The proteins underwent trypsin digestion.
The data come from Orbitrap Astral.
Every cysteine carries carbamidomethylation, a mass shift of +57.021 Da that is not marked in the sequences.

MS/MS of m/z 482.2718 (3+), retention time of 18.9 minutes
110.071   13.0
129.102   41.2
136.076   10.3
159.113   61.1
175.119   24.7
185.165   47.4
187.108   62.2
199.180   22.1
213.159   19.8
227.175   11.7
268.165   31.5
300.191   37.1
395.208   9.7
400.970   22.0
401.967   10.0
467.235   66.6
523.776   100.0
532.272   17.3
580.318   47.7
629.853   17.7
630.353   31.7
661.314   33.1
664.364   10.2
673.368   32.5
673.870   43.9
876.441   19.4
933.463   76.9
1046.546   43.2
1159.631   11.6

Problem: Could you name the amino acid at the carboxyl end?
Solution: Arginine, R.

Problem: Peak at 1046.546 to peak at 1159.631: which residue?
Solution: The observed gap, 113.085, agrees with the residue mass of leucine or isoleucine (L/I), 113.084.

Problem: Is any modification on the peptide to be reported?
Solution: No.

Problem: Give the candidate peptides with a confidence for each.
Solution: VSVILGSKEEVER
Est. probability: 99%

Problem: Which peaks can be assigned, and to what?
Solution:
a2 159.113
y1 175.119
int(VI-CO) 185.165
b2 187.108
int(IL-CO) 199.180
int(VI) 213.159
int(IL) 227.175
b3-H2O 268.165
int(SVI) 300.191
y6^2 395.208
y8^2 467.235
y9^2 523.776
y4 532.272
y10^2 580.318
y11^2 629.853
y5 661.314
y12-H2O^2 664.364
y12^2 673.368
y12^2 13C 673.870
y7 876.441
y8 933.463
y9 1046.546
y10 1159.631